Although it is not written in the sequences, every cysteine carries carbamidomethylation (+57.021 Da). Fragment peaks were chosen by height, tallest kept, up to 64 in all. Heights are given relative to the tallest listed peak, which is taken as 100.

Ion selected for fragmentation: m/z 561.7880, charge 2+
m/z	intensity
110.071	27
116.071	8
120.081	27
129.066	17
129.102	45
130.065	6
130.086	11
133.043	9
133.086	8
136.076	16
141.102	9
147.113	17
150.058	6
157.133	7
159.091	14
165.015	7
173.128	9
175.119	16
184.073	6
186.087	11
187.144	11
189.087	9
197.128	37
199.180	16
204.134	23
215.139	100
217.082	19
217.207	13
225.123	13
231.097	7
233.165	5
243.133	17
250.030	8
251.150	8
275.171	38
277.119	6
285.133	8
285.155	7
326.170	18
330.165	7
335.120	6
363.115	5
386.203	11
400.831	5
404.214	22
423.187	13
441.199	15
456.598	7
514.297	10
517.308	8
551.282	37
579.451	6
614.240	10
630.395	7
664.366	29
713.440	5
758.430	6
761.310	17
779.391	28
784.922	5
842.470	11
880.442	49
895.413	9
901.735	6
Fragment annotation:
215.139 → a2
880.442 → y8
129.102 → y1-H2O
275.171 → y3
551.282 → y5
664.366 → y6
779.391 → y7
120.081 → imm. F
204.134 → y2
404.214 → y4
217.082 → internal TD
326.170 → b3-H2O
147.113 → y1
129.066 → internal AG
243.133 → b2
441.199 → b4-H2O
225.123 → b2-H2O
386.203 → y4-H2O
130.086 → y1-NH3
189.087 → internal TD-CO
330.165 → internal ITD
277.119 → internal FE
Plausible peptides:
1. EITDLFEAGK 99%
Modifications: none
Chemical formula: C50H79N11O18
Theoretical neutral mass: 1121.5605 Da
Share of listed intensity explained: 57%
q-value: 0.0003
Protein's organism: Phaffia rhodozyma

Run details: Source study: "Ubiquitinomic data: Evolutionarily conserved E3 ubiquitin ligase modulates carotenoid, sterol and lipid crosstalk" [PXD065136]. Derived from Phaffia rhodozyma. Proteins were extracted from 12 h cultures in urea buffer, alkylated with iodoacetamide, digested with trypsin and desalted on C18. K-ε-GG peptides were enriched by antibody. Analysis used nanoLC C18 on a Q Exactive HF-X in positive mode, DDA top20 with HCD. The sample: strain: CBS 6938; genotype: wild type; material: cells; time: 12 h culture; extract: K-ε-GG ubiquitin remnant peptide enrichment. Enzymatic digestion was performed using trypsin. Precursors were fragmented using HCD; instrument: Q Exactive HF-X.